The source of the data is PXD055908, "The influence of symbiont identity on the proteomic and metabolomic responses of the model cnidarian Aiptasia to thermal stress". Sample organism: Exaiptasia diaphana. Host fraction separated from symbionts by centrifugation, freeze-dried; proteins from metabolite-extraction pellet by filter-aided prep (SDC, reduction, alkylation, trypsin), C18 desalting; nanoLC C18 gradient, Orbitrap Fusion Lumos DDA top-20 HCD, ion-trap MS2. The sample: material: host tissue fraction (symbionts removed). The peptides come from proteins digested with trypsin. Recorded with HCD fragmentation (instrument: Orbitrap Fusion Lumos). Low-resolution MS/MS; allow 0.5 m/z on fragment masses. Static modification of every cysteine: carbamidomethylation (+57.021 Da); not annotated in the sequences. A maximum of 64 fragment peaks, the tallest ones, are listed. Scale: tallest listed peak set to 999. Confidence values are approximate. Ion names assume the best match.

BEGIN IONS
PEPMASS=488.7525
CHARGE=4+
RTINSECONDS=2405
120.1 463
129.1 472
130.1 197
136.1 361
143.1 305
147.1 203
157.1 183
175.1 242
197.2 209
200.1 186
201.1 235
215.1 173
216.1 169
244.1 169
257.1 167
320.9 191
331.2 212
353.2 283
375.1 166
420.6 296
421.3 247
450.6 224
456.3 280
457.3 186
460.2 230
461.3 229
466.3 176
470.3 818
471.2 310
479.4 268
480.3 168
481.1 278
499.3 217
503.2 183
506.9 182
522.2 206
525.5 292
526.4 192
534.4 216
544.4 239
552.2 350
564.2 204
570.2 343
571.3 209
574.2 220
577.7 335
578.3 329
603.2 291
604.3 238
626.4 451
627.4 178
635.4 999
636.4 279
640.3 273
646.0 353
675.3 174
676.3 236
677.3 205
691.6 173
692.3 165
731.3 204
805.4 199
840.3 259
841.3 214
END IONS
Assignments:
y1 +K	147.1
y4 +AER	503.2
y5 +H	640.3
y7 +AE	840.3
y8²⁺ +V	470.3
y9²⁺ +Q	534.4
y10²⁺ +S	577.7
y11²⁺ +D	635.4
b4	499.3
b5 +A	570.2
y1-H2O	129.1
b3-H2O	353.2
b4-H2O	481.1
b5-H2O	552.2
a2	215.1
Candidate: ELQQALDSQVAEHAERK (0.99)
Chemical formula: C81H134N26O30
Monoisotopic mass: 1950.9759 Da
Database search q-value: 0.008
Source protein: Uncharacterized protein (A0A913WWE5)
Neutral mass: 1950.981 Da
Residues whose order the peaks leave open: E1-Q4, A11-E12, A14-R16